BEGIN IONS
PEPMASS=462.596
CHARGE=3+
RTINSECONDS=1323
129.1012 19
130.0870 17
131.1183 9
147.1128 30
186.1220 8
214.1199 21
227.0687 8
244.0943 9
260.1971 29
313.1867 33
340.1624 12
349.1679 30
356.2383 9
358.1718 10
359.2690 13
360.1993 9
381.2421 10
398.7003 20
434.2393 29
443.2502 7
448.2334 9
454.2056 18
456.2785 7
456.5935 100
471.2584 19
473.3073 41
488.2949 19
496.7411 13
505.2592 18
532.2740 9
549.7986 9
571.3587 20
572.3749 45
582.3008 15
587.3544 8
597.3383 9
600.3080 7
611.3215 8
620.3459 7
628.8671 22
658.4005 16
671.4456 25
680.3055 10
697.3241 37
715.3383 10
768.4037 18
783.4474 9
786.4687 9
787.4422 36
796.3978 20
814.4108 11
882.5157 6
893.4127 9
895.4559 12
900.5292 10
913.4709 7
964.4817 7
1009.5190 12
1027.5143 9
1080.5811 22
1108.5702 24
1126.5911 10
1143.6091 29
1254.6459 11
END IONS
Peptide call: EDARKDVVNVLK
How sure: 99%
Molecular formula: C59H104N18O20 | Theoretical neutral mass: 1384.7674 Da
Ions assigned: 456.5935 (precursor-H2O+++); 572.3749 (y5); 473.3073 (y4); 697.3241 (b6-H2O); 313.1867 (int(VVN)); 147.1128 (y1); 349.1679 (b6-H2O++); 260.1971 (y2); 671.4456 (y6); 1108.5702 (b10-H2O); 628.8671 (y11++); 214.1199 (int(VN)); 571.3587 (y10++); 796.3978 (b7-H2O); 398.7003 (b7-H2O++); 129.1012 (y1-H2O); 454.2056 (b4-H2O); 505.2592 (b9-H2O++); 130.0870 (y1-NH3); 582.3008 (b5-H2O); 359.2690 (y3); 1009.5190 (b9-H2O); 895.4559 (b8-H2O); 814.4108 (b7); 1126.5911 (b10); 381.2421 (y10+++); 715.3383 (b6); 358.1718 (b6++); 448.2334 (b8-H2O++); 1027.5143 (b9); 786.4687 (y7); 356.2383 (int(ARK)); 611.3215 (b11-H2O++); 186.1220 (int(VN-CO)); 227.0687 (b2-H2O); 913.4709 (b8); 600.3080 (b5); 456.2785 (y4-NH3); 620.3459 (b11++)

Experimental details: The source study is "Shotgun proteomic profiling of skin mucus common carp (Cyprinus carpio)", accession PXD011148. Sample organism: Cyprinus carpio. Conditions of this sample: material: skin mucus; treatment: Ichthyophthirius multifiliis exposure by cohabitation; time: 9 days post-exposure; group: exposed 9 days. Protease used: trypsin. The measurements were made on TripleTOF 5600.